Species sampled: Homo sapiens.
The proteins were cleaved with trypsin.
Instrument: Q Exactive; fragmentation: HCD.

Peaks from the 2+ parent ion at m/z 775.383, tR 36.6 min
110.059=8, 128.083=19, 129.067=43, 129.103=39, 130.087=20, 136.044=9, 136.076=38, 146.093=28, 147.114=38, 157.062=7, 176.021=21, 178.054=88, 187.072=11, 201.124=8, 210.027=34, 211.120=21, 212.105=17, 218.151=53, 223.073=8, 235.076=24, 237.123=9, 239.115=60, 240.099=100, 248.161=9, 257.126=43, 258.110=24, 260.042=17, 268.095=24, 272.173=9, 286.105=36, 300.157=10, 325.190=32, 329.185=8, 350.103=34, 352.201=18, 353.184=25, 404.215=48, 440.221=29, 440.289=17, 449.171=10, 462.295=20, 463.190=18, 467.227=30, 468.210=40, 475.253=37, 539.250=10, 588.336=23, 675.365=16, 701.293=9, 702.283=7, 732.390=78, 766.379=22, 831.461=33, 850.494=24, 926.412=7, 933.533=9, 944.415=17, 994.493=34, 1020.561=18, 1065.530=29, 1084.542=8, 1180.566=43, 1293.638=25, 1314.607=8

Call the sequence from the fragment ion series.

For the precursor at m/z 775.383 in charge state 2+, the neutral mass is 1548.751 Da.

In the y series, reading runs from the C-terminus and begins at water plus a proton (19.018):
y1 147.114: +128.096 = K
y2 218.151: +71.037 = A
y? 404.215: +186.064 = a gap that may be W, or A + D, or E + G (this step gives no order)
y? 475.253: +71.038 = A
y? 588.336: +113.083 = L/I
y? 675.365: +87.029 = S
y? 732.390: +57.025 = G
y? 831.461: +99.071 = V
y? 994.493: +163.032 = M(+31.99)
y? 1065.530: +71.037 = A
y? 1180.566: +115.036 = D
y? 1293.638: +113.072 = L/I
Whole peptide (MH+) minus the last y ion: 256.12 = maybe Q + Q

Combined: (256.12 Da)LDAM[Dioxidation]VGSLA(186.064 Da)AK. These steps give only the mass of each gap. Leu and Ile weigh the same, so both are written L.

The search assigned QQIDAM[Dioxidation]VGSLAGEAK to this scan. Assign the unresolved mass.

QQ weighs 256.117, for the gap of 256.12.
GE weighs 186.064, for the gap of 186.064.
Total: 1548.745 Da calculated, 1548.751 Da from the precursor.

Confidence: probable
Ion assignments: 129.07 internal AG, 129.10 y1-H2O, 130.09 y1-NH3, 147.11 y1, 187.07 internal DA, 201.12 y2-NH3, 218.15 y2, 235.08 internal AM[Dioxidation], 239.12 b2-H2O, 240.10 b2-NH3, 257.13 b2, 258.11 internal AGE, 300.16 internal IDA, 329.19 y3-H2O, 350.10 internal DAM[Dioxidation], 352.20 b3-H2O, 353.18 b3-NH3, 404.22 y4, 449.17 internal DAM[Dioxidation]V, 463.19 internal IDAM[Dioxidation], 467.23 b4-H2O, 468.21 b4-NH3, 475.25 y5, 539.25 b5-NH3, 588.34 y6, 675.37 y7, 701.29 b6-H2O, 702.28 b6-NH3, 732.39 y8, 766.38 prec-H2O 2+, 831.46 y9, 944.42 b9-H2O, 994.49 y10, 1065.53 y11, 1180.57 y12, 1293.64 y13, 1314.61 b13-H2O